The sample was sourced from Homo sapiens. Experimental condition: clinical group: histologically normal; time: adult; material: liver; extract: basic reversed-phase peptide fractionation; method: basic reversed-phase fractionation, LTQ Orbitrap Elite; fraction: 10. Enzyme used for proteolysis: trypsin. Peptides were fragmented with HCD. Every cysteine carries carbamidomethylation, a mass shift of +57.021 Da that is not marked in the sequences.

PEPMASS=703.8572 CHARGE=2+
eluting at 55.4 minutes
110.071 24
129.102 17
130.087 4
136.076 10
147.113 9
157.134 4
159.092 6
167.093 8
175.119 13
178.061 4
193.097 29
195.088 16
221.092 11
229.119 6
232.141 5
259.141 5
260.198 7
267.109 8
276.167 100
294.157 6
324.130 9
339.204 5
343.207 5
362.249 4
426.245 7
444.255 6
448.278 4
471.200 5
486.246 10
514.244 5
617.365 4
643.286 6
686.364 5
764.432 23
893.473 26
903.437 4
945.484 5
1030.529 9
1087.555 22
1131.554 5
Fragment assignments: 110.07 imm. H; 136.08 imm. Y; 167.09 int. GH-28; 175.12 y1; 193.10 a2; 195.09 int. GH; 221.09 b2; 229.12 int. LD; 259.14 y2-17; 267.11 int. HE; 276.17 y2; 294.16 int. VGH; 324.13 int. GHE; 471.20 int. GHEF; 486.25 a5; 514.24 b5; 617.37 y5; 643.29 b6; 764.43 y6; 893.47 y7; 903.44 b8; 1030.53 y8; 1087.56 y9; 1131.55 b10
Potential peptides:
* GYVGHEFILDTR, probability 99%
Molecular formula: C64H95N17O19; Monoisotopic mass: 1405.6990 Da; Protein match: Glycine dehydrogenase (decarboxylating), mitochondrial (GLDC, P23378); Observed mass: 1405.700 Da; Order not fixed by the main ion series: G1-Y2, L9-D10